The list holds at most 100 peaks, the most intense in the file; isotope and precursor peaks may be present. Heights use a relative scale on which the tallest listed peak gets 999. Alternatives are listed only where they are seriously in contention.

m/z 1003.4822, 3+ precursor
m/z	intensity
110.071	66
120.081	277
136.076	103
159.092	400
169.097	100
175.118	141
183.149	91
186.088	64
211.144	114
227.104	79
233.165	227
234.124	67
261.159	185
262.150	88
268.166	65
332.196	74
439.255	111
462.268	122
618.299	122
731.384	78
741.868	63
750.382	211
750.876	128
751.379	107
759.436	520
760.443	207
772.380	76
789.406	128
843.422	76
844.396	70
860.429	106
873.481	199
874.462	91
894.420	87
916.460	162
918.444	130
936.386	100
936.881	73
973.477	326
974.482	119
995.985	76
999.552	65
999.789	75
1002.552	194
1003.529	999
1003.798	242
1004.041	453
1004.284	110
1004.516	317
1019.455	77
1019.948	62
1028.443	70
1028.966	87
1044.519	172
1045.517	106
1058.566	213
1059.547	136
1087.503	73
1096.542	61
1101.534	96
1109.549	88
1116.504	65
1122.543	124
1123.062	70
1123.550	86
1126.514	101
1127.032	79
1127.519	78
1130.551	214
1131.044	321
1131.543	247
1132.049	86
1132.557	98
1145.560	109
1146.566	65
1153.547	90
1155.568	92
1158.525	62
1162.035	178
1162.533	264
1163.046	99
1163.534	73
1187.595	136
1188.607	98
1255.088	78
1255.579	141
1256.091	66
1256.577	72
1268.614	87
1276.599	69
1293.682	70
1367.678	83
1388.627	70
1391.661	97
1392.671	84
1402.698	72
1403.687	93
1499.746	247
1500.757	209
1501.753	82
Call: YMNPAIVAPDGFDIIDMTAGGQINSNQR
Estimated confidence: near certain, 99%
Formula: C129H202N36O43S2 | Monoisotopic mass: 3007.4168 Da | Matched intensity: 19% | Protein match: IQ motif containing GTPase activating protein 2 (Iqgap2, A0A8I6AM38) | Organism: Rattus norvegicus | Precursor neutral mass: 3007.425 Da | Order taken from the database: Y1-V7, P9-F12, D13-I15, D16-M17, G21-Q22, N24-Q27
Peak annotations: 120.081 immonium F, 136.076 immonium Y, 175.118 y1, 186.088 AGG internal, 268.166 VAP internal, 618.299 y5, 731.384 y6, 772.380 b7-17, 789.406 b7, 843.422 b8-17, 860.429 b8, 916.460 y8, 973.477 y9, 974.482 y9 13C, 1044.519 y10, 1045.517 y10 13C, 1101.534 y21-18^2+, 1145.560 y11, 1146.566 y11 13C, 1276.599 b12, 1391.661 y13, 1392.671 y13 13C

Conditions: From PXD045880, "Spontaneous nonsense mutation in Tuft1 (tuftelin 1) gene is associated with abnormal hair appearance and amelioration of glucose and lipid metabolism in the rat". Derived from Rattus norvegicus. Peptides were generated by digestion with trypsin. Peptides were fragmented with HCD and the spectra were recorded on Orbitrap Exploris 480.